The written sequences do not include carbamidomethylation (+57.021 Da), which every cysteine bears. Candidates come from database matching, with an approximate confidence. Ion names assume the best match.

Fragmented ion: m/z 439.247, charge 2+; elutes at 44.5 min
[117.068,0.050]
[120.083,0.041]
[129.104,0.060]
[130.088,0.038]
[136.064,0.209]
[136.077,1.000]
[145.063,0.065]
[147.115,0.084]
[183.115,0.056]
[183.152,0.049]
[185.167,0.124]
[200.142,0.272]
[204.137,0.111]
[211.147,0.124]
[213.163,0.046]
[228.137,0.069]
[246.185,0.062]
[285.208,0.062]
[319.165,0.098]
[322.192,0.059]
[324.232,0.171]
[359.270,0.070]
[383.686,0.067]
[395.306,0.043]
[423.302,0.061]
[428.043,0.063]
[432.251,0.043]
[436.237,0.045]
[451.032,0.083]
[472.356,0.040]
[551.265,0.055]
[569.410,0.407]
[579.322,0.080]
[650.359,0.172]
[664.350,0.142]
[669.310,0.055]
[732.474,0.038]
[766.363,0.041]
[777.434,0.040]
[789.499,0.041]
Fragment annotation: 147.115 -> y1, 204.137 -> y2, 319.165 -> y3, 432.251 -> y4, 579.322 -> y5, 650.359 -> y6, 228.137 -> b2, 129.104 -> y1-18, 130.088 -> y1-17, 200.142 -> a2, 120.083 -> F immonium
ID: NLAFIDGK (0.99)
Chemical formula: C40H64N10O12
Calculated mass: 876.4705 Da
Backbone bonds with an ion: 6 of 7
Observed mass: 876.479 Da
Order not fixed by the main ion series: N1-L2
Likely co-fragmented peptide: SGYPLLVK (2+, m/z 438.77): 145.063 -> b2, 246.185 -> y2, 359.270 -> y3, 472.356 -> y4, 569.410 -> y5, 732.474 -> y6, 789.499 -> y7

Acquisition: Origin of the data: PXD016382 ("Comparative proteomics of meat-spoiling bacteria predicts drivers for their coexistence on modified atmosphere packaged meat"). Experimental condition: material: bacterial cells; medium: meat simulation medium; time: exponential growth phase. Digested with trypsin. Acquisition: HCD on Q Exactive HF-X.